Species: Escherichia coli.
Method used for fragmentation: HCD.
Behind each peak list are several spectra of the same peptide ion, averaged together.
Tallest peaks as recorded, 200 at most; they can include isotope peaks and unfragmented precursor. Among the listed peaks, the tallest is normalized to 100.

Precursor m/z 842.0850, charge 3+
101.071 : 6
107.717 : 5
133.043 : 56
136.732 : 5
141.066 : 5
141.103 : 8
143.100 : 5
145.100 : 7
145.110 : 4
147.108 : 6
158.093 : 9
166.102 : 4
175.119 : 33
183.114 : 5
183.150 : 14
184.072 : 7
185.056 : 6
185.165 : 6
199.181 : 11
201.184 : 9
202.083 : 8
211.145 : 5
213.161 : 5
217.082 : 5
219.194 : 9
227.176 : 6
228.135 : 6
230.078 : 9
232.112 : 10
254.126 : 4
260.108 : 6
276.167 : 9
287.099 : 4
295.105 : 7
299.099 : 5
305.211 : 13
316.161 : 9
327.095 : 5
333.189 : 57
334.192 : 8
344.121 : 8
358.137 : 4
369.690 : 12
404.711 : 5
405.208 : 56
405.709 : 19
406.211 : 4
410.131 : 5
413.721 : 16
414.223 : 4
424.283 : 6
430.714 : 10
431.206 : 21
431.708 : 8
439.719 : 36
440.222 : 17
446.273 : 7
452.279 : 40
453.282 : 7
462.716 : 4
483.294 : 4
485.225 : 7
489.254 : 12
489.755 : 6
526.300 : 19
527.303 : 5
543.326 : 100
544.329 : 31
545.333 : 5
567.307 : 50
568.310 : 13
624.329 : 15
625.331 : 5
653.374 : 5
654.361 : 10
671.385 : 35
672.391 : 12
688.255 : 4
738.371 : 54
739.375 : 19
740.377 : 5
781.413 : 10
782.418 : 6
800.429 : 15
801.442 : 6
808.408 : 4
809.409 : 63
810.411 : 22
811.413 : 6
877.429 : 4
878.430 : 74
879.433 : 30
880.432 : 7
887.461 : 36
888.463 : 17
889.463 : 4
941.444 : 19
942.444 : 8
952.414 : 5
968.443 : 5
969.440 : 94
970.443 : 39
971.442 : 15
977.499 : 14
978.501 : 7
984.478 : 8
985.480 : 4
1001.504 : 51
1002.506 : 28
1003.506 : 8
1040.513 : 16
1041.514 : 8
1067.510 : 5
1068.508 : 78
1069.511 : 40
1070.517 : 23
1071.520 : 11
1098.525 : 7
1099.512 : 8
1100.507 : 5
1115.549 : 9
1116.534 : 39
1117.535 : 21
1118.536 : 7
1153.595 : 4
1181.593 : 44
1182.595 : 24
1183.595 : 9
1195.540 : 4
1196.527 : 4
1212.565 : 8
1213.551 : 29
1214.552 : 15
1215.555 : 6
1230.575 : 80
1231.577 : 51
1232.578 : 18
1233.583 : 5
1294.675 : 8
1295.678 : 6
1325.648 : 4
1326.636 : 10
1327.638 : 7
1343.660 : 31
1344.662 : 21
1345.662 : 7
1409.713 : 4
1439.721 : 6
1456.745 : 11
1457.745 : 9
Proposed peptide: (+304.21)-FDGNAC(+57.02)VLLNN(+0.98)NSEQPIGTR
Estimated probability: 0.85
Alternative assignments: (+304.21)-FDGNAC(+57.02)VLLN(+0.98)NNSEQPIGTR (0.10)
The peaks do not settle the modification site.
Modifications: an iTRAQ 8-plex tag on the N-terminus, carbamidomethylation on C6 and deamidation on N11 | Bond coverage: 19 of 19 | Source protein: Large ribosomal subunit protein uL14 (rplN, P0ADY3) | Order not fixed by the main ion series: none
Annotation, assuming the first:
- y1, 175.119
- y2, 276.167
- y3, 333.189
- y4, 446.273
- y5, 543.326
- y6, 671.385
- y7, 800.429
- y8, 887.461
- y9, 1001.504
- y10, 1116.534
- y11, 1230.575
- y12, 1343.660
- y13, 1456.745
- b1, 452.279
- b2, 567.307
- b3, 624.329
- b4, 738.371
- b5, 809.409
- b6, 969.440
- b7, 1068.508
- b8, 1181.593
- b9, 1294.675
- y1-NH3, 158.093
- y3-NH3, 316.161
- y5-NH3, 526.300
- y6-H2O, 653.374
- y6-NH3, 654.361
- y9-NH3, 984.478
- y10-H2O, 1098.525
- y10-NH3, 1099.512
- y11-H2O, 1212.565
- y11-NH3, 1213.551
- y12-H2O, 1325.648
- y12-NH3, 1326.636
- y13-NH3, 1439.721
- b6-NH3, 952.414
- a1, 424.283
- a5, 781.413
- a6, 941.444
- a7, 1040.513
- a8, 1153.595
- int(PI-CO), 183.150
- int(NS-H2O), 184.072
- int(VL-CO), 185.165
- int(LL-CO), 199.181
- int(NS), 202.083
- int(PI), 211.145
- int(VL), 213.161
- int(SE), 217.082
- int(LL), 227.176
- int(LN), 228.135
- int(NN(+0.98)), 230.078
- int(C(+57.02)V-CO), 232.112
- int(C(+57.02)V), 260.108
- int(DGN), 287.099
- int(NN(+0.98)N), 344.121
- int(DGNA), 358.137
- imm(Q), 101.071
- imm(C(cam)), 133.043
- cleaved tag, 305.211
- y3 M+1, 334.192
- b1 M+1, 453.282
- y5-NH3 M+1, 527.303
- y5 M+1, 544.329
- y5 M+2, 545.333
- b2 M+1, 568.310
- b3 M+1, 625.331
- y6 M+1, 672.391
- b4 M+1, 739.375
- b4 M+2, 740.377
- a5 M+1, 782.418
- y7 M+1, 801.442
- b5 M+1, 810.411
- b5 M+2, 811.413
- y8 M+1, 888.463
- y8 M+2, 889.463
- a6 M+1, 942.444
- b6 M+1, 970.443
- b6 M+2, 971.442
- y9-NH3 M+1, 985.480
- y9 M+1, 1002.506
- y9 M+2, 1003.506
- a7 M+1, 1041.514
- b7 M+1, 1069.511
- b7 M+2, 1070.517
- b7 M+3, 1071.520
- y10-NH3 M+1, 1100.507
- y10 M+1, 1117.535
- y10 M+2, 1118.536
- b8 M+1, 1182.595
- b8 M+2, 1183.595
- y11-NH3 M+1, 1214.552
- y11-NH3 M+2, 1215.555
- y11 M+1, 1231.577
- y11 M+2, 1232.578
- y11 M+3, 1233.583
- b9 M+1, 1295.678
- y12-NH3 M+1, 1327.638
- y12 M+1, 1344.662
- y12 M+2, 1345.662
- y13 M+1, 1457.745